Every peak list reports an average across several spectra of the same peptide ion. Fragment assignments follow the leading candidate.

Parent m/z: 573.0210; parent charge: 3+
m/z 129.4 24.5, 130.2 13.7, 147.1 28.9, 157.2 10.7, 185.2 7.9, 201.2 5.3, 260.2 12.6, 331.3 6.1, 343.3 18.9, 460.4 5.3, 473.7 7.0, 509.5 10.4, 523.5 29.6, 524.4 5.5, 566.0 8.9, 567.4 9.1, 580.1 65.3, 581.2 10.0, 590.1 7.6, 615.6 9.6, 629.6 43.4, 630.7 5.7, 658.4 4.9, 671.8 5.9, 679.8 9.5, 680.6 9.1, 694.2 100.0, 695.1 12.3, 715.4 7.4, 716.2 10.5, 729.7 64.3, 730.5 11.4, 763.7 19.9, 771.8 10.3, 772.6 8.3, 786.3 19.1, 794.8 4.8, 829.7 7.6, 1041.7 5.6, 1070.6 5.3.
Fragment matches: 147.1 -> y1; 260.2 -> y2; 331.3 -> y3; 460.4 -> y4; 473.7 -> b9++; 523.5 -> b10++; 567.4 -> prec-H2O+++; 580.1 -> b11++; 629.6 -> b12++; 658.4 -> b6-NH3; 694.2 -> b13++; 729.7 -> b14++; 786.3 -> b15++
Top candidate: RPRPPALASVIVEALK
Conf.: 90%
Explained intensity: 60%
Cleavages seen: 7 of 15
Order not fixed by the main ion series: R1-S9

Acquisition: Sample species: Zea mays. These are HCD spectra. Low-resolution MS/MS; allow 0.5 m/z on fragment masses.